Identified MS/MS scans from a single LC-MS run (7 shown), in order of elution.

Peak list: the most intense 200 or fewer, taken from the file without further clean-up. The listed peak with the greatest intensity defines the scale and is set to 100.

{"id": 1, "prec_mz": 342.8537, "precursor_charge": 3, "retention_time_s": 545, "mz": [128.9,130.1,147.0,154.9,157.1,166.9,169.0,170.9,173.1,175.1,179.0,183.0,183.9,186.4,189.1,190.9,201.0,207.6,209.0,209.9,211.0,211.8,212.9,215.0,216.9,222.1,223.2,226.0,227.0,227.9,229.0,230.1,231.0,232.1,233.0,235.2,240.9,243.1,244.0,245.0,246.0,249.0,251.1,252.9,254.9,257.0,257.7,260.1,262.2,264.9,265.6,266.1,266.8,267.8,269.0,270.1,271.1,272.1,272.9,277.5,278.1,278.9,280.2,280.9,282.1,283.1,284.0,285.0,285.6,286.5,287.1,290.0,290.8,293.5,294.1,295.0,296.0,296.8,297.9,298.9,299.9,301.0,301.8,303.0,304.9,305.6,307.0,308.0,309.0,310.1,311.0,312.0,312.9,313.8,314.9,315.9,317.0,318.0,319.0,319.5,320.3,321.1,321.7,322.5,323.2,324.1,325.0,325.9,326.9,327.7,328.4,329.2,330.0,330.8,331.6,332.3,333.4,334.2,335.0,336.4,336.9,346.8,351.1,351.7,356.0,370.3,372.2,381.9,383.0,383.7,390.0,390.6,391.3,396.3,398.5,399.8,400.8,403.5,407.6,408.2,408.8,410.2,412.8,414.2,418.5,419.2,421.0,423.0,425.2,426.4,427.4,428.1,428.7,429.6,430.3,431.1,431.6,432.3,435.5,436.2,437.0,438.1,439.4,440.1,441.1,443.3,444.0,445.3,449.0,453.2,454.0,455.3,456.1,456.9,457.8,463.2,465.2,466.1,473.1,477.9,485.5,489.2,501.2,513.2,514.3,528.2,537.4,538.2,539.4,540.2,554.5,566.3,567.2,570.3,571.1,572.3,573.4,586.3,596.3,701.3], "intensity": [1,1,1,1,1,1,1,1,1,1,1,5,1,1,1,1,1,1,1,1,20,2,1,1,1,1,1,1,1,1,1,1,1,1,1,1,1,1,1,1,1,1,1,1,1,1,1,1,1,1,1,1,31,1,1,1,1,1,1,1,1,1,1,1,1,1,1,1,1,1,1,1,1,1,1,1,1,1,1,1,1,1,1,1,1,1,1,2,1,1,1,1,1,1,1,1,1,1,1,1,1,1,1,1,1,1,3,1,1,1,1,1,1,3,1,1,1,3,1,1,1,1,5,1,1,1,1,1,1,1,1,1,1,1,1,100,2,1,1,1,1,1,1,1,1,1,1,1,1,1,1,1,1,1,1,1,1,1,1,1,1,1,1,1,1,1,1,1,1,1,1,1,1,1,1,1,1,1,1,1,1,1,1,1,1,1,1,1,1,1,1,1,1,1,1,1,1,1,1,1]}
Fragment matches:
211.0: b2-H2O+
266.8: y7+++
351.1: y6++
399.8: y7++
Potential peptides: {"EVPEEAKPK": "fairly confident"}
Elemental formula: C45H75N11O16 | Observed mass: 1025.539 Da | Stretches of unproven order: E1-V2, E4-K9

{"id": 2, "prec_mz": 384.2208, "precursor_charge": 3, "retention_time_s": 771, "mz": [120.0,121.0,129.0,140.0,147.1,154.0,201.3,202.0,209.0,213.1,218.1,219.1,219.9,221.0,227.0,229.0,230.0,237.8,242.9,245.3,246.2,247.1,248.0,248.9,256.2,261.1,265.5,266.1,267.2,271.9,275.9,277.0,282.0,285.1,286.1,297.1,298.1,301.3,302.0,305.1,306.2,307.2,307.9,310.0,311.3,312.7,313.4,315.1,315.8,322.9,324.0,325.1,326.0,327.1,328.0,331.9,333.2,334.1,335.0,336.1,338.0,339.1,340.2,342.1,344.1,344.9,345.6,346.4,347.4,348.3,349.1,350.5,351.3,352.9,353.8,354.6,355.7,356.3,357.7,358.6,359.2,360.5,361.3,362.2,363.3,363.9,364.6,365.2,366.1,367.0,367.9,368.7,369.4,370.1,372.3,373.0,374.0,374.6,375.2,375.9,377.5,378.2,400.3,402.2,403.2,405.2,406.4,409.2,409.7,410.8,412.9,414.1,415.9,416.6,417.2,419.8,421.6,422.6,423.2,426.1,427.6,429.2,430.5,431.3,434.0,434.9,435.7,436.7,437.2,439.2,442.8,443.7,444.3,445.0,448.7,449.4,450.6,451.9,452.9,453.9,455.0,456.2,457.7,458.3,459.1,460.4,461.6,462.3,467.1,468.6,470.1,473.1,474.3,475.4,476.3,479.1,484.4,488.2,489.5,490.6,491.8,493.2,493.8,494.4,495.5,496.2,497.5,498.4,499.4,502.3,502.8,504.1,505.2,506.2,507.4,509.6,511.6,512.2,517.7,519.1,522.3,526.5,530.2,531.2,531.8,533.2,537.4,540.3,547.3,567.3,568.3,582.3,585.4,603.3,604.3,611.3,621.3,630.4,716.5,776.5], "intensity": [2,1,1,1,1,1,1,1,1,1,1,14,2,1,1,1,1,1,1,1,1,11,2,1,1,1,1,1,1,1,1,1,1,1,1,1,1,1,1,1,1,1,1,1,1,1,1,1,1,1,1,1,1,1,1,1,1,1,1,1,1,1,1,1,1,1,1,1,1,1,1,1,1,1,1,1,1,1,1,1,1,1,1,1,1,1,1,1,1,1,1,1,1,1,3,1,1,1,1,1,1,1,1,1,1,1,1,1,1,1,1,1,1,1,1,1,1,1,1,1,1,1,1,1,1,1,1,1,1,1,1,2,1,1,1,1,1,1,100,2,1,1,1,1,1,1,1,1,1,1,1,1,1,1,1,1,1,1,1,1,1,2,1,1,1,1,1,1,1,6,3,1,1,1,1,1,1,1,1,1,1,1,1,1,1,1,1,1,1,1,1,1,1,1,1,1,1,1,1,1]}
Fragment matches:
219.1: a2+
247.1: b2+
452.9: y9++
502.3: y10++
Potential peptides: {"FVSTSVKPTGK": "fairly confident"}
Elemental formula: C52H87N13O16 | Observed mass: 1149.641 Da | Stretches of unproven order: S3-K11

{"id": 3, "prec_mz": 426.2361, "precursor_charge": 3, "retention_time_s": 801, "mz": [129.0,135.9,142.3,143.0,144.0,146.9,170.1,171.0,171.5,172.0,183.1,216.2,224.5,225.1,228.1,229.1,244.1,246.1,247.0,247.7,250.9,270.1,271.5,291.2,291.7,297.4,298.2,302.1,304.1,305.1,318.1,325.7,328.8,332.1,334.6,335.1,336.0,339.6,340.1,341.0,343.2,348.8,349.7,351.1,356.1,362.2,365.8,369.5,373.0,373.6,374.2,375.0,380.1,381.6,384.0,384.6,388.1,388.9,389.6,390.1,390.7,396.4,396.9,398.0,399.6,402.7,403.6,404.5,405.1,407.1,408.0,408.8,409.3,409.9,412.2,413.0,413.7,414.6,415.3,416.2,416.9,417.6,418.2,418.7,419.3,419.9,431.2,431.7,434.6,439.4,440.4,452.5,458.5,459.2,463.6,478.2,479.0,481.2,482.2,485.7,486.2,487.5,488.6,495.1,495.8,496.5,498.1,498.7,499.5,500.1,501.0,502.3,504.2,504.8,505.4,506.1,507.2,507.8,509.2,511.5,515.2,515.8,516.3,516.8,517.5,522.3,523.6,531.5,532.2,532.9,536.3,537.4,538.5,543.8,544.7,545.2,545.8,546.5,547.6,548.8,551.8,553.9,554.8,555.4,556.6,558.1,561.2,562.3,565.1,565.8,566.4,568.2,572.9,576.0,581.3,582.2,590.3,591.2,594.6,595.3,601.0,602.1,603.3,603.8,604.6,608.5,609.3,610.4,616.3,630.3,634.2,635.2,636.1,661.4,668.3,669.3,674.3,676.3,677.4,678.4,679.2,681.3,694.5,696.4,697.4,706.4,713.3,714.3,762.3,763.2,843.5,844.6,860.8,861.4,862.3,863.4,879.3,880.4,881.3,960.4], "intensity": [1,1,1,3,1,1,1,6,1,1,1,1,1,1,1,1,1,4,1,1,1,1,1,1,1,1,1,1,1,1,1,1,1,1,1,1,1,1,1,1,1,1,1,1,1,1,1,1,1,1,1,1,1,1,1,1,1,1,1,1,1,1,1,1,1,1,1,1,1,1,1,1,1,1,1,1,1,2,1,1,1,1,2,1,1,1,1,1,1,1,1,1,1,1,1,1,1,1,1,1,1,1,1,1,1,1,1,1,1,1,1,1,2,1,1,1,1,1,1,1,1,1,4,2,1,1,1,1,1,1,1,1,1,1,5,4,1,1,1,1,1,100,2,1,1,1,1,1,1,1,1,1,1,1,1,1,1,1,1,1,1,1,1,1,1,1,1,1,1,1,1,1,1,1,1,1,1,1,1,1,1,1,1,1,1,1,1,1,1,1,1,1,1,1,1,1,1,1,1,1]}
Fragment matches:
143.0: a2+
171.0: b2+
246.1: y2+
516.3: b10++
544.7: y10-H2O++
553.9: y10++
Potential peptides: {"AVVKPNSYGDVK": "fairly confident"}
Elemental formula: C57H93N15O18 | Observed mass: 1275.686 Da | Stretches of unproven order: A1-V2, V3-D10, V11-K12

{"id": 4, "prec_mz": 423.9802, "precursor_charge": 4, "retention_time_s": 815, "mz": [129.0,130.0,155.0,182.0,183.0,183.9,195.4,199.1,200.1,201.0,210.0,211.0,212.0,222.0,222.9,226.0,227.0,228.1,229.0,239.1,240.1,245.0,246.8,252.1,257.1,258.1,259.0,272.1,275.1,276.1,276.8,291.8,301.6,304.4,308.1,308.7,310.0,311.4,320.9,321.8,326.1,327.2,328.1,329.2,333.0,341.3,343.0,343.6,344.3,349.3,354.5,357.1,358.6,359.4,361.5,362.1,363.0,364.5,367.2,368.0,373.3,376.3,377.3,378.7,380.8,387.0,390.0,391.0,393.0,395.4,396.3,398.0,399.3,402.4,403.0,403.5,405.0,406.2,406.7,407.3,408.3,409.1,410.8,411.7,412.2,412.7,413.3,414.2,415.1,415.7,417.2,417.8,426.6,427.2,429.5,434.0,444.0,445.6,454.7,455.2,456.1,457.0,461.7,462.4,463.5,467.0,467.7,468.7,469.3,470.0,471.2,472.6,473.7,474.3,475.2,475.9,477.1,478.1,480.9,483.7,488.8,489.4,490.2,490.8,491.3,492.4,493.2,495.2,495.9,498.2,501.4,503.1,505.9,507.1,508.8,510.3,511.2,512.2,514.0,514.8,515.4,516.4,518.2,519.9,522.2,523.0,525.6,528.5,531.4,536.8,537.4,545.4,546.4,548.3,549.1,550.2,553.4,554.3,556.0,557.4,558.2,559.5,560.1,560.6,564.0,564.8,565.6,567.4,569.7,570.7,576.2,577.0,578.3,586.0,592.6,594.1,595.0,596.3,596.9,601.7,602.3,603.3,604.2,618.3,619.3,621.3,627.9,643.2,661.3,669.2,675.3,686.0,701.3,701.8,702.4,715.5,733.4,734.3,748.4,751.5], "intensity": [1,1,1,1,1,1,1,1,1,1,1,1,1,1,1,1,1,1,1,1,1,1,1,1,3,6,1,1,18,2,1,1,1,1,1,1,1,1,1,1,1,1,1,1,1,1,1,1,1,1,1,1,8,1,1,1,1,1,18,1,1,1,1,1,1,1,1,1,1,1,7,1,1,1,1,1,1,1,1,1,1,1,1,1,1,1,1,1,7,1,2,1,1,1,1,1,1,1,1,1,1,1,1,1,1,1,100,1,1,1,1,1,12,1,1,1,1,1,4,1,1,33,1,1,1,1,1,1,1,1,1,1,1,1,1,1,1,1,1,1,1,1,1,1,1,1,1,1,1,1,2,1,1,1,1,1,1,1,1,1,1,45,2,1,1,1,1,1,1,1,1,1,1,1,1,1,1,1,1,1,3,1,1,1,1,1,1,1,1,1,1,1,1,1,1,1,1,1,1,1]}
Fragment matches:
257.1: y2-H2O+
258.1: y2-NH3+
275.1: y2+
358.6: y6++ or b10-H2O+++
467.7: b13-H2O+++
473.7: b13+++
480.9: b9-H2O++
489.4: y4+ or y13+++
602.3: y5+
603.3: y5+ isotope
Potential peptides: {"QVPNAGHHHLLVDQK": "fairly confident"}
Elemental formula: C74H117N25O21 | Observed mass: 1691.892 Da | Stretches of unproven order: Q1-L10, L11-D13, Q14-K15

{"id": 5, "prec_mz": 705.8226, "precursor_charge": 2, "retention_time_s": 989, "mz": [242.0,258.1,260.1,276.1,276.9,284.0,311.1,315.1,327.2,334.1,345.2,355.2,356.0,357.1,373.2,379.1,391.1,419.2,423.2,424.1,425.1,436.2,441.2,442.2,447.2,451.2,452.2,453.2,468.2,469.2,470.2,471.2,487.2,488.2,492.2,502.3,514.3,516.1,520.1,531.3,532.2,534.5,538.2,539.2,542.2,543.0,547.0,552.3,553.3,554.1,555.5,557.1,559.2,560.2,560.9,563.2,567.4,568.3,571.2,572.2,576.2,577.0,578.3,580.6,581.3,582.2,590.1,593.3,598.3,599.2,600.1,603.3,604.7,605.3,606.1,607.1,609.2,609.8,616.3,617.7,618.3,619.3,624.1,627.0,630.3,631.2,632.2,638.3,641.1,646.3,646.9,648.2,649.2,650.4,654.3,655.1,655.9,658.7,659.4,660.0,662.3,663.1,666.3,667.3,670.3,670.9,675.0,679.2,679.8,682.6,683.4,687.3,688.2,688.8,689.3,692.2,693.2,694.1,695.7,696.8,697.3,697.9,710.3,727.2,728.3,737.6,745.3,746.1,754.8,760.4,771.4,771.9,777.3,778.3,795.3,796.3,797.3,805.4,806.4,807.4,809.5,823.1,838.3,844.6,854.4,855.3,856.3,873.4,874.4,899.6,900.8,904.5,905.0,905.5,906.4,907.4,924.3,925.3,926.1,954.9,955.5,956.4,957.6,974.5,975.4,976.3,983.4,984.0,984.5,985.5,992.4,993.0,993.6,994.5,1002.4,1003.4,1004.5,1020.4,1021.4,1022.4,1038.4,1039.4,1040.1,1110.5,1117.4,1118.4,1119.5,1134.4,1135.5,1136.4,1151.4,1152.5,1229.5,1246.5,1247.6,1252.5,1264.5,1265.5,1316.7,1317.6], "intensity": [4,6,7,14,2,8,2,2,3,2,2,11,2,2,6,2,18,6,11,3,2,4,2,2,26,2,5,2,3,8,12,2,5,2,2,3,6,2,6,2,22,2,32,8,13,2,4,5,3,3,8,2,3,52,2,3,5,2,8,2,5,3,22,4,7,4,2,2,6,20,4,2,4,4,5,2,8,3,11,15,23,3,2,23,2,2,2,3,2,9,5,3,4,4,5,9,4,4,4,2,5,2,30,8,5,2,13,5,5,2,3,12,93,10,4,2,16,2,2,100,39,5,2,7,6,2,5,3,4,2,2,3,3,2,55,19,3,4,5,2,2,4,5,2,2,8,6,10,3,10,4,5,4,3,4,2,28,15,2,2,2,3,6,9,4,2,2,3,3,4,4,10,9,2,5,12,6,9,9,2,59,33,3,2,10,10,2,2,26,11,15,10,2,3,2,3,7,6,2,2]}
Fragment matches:
258.1: y2-H2O+
260.1: b3+
276.1: y2+
355.2: b4-H2O+
356.0: b4-H2O+ isotope
391.1: y3+
469.2: b5-H2O+
470.2: b5-NH3+
471.2: b5-NH3+ isotope
487.2: b5+
488.2: b5+ isotope
538.2: y4+
539.2: y4+ isotope
598.3: b6-H2O+
599.2: b6-NH3+
600.1: b6-NH3+ isotope
616.3: b6+
627.0: y10++
649.2: y5-NH3+
666.3: y5+
667.3: y5+ isotope
696.8: p-H2O++
727.2: b7-H2O+
745.3: b7+
777.3: y6-H2O+
795.3: y6+
796.3: y6+ isotope
855.3: b8-H2O+
873.4: b8+
874.4: b8+ isotope
924.3: y7+
925.3: y7+ isotope
1002.4: b9-H2O+
1003.4: b9-NH3+
1004.5: b9-NH3+ isotope
1020.4: b9+ or y8-H2O+
1038.4: y8+
1039.4: y8+ isotope
1117.4: b10-H2O+
1118.4: b10-NH3+
1119.5: b10-NH3+ isotope
1135.5: b10+
1136.4: b10+ isotope
1151.4: y9+
1152.5: y9+ isotope
1246.5: b11-H2O+
1252.5: y10+
1264.5: b11+
1265.5: b11+ isotope
Potential peptides: {"TGTLNEEQFDEK": "confident"}
Elemental formula: C59H91N15O25 | Observed mass: 1409.631 Da | Stretches of unproven order: T1-G2

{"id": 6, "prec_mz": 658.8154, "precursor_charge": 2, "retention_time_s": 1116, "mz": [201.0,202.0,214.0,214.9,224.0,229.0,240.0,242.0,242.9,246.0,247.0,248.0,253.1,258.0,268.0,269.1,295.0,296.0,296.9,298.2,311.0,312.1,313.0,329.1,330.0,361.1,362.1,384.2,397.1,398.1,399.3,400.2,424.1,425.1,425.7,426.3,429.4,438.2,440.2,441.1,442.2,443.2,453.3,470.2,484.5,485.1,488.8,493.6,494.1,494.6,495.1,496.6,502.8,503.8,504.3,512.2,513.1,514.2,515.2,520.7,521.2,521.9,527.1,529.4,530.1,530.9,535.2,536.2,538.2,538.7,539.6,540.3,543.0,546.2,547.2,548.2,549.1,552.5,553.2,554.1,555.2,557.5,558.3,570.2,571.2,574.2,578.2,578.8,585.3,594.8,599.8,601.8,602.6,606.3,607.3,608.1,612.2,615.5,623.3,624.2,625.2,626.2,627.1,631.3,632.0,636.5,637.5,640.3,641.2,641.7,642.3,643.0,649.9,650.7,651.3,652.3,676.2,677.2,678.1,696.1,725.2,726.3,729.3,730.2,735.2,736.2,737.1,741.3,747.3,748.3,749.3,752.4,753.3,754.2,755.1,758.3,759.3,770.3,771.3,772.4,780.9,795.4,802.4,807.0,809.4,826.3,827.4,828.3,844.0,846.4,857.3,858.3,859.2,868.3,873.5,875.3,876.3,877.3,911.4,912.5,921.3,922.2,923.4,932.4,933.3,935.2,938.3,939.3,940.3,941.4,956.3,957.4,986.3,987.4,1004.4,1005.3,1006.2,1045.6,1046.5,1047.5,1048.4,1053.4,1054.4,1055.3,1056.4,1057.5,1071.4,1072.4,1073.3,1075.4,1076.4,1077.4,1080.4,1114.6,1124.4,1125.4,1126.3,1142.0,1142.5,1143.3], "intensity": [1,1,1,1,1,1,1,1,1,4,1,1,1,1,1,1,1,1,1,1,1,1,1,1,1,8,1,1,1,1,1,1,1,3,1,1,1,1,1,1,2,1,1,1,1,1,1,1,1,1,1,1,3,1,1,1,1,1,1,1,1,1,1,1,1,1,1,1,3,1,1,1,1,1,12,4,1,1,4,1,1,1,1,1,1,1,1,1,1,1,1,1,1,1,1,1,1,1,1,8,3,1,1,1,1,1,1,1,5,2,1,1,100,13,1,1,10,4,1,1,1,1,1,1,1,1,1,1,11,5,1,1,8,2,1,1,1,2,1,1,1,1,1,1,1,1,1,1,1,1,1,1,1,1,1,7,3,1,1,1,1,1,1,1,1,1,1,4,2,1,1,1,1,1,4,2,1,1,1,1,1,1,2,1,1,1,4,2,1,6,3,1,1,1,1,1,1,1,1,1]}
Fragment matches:
246.0: y2+
361.1: y3+
362.1: y3+ isotope
425.1: b4-NH3+
502.8: y8++
538.2: y9++
547.2: y4+
548.2: y4+ isotope
553.2: b5-NH3+
554.1: b5-NH3+ isotope
624.2: b6-NH3+
625.2: b6-NH3+ isotope
641.2: b6+
649.9: p-H2O++
676.2: y5+
677.2: y5+ isotope
747.3: y6+
748.3: y6+ isotope
753.3: b7-NH3+
754.2: b7-NH3+ isotope
875.3: y7+
876.3: y7+ isotope
939.3: b8-NH3+
940.3: b8-NH3+ isotope
1004.4: y8+
1005.3: y8+ isotope
1054.4: b9-NH3+
1055.3: b9-NH3+ isotope
1071.4: b9+
1072.4: b9+ isotope
1075.4: y9+
1076.4: y9+ isotope
Potential peptides: {"QLAEQAEWDAR": "confident"}
Elemental formula: C56H85N17O20 | Observed mass: 1315.616 Da | Stretches of unproven order: Q1-L2, A10-R11

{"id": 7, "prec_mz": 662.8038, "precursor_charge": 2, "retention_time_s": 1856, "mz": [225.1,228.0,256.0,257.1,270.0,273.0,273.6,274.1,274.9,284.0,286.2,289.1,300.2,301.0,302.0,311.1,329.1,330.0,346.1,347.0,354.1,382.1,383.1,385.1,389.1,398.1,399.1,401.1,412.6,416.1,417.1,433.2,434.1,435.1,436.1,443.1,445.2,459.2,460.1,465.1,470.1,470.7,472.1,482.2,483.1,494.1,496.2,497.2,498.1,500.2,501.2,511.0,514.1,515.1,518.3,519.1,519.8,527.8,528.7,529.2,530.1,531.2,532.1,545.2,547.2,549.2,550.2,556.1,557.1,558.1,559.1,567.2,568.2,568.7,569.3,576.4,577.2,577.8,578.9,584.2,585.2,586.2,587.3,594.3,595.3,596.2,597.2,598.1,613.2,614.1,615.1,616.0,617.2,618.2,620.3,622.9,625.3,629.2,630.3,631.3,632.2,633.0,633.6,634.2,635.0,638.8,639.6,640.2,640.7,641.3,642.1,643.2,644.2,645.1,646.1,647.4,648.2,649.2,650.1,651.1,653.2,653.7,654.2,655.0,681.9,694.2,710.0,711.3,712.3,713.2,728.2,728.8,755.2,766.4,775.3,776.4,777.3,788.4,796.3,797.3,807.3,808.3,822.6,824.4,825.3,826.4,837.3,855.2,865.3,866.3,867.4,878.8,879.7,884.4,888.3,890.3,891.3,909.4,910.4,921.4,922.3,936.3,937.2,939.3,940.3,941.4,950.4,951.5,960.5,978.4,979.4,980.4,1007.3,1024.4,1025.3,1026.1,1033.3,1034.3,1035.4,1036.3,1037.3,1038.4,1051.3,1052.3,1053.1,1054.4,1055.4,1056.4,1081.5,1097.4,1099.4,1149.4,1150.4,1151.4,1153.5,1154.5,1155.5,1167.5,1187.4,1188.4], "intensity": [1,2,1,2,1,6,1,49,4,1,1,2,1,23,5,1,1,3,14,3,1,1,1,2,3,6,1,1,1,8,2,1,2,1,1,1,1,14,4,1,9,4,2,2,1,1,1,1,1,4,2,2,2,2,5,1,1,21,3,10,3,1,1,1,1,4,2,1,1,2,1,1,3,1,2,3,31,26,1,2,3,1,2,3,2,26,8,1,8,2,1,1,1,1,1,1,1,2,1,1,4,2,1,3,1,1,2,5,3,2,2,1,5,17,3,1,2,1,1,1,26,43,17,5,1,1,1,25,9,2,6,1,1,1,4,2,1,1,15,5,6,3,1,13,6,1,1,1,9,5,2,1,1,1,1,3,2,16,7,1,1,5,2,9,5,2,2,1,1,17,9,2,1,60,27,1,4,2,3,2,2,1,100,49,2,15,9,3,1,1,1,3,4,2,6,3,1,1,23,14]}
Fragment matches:
273.0: a2+
274.1: y2+
301.0: b2+
389.1: y3+
398.1: b3-H2O+
399.1: b3-H2O+ isotope
416.1: b3+
417.1: b3+ isotope
500.2: y4-H2O+
518.3: y4+
519.1: y4+ isotope
529.2: b4+
530.1: b4+ isotope
632.2: a5+
648.2: y5-NH3+
649.2: y5-NH3+ isotope
653.7: p-H2O++
796.3: y6+
797.3: y6+ isotope
807.3: b6+
808.3: b6+ isotope
909.4: y7+
910.4: y7+ isotope
936.3: b7+
937.2: b7+ isotope
1024.4: y8+
1025.3: y8+ isotope
1033.3: b8-H2O+
1034.3: b8-H2O+ isotope
1051.3: b8+
1052.3: b8+ isotope
1150.4: b9+
1151.4: b9+ isotope
1187.4: y9+
1188.4: y9+ isotope
Potential peptides: {"HYDLMFEDVR": "confident"}
Elemental formula: C59H85N15O18S | Observed mass: 1323.593 Da | Stretches of unproven order: M5-F6

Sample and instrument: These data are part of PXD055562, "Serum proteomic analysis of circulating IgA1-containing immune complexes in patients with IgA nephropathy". Recorded for this sample: organism: Homo sapiens; material: blood serum; extract: polymeric IgA1 fraction. For digestion, trypsin was used. Measured on LTQ Orbitrap Velos. Fragments were measured at unit resolution, so match them within 0.5 m/z.